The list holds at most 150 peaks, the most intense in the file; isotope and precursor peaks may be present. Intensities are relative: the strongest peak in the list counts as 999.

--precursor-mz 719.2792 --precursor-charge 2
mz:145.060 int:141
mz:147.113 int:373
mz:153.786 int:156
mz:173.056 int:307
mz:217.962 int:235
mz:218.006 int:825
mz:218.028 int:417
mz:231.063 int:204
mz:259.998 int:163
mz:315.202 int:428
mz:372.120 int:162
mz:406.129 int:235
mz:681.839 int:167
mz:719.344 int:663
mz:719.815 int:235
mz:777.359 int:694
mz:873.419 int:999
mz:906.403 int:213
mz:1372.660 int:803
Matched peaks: {"147.11": "y1 +K", "777.36": "y7", "906.40": "y8 +E", "173.06": "b2 +GD", "145.06": "a2"}
Call: GDDDEESDEEAVK
How sure: 90%
Could also be: n/a
Chemical formula: C55H84N14O31 | Monoisotopic mass: 1436.5427 Da | Bonds covered: 4 of 12 | Species: Homo sapiens

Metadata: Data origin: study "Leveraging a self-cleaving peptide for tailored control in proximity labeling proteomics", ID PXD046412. Material from Homo sapiens was analysed. Protein digestion was performed with trypsin. Spectra were acquired on Q Exactive HF. Fragments with a clear isotope pattern were recalculated as singly charged ions.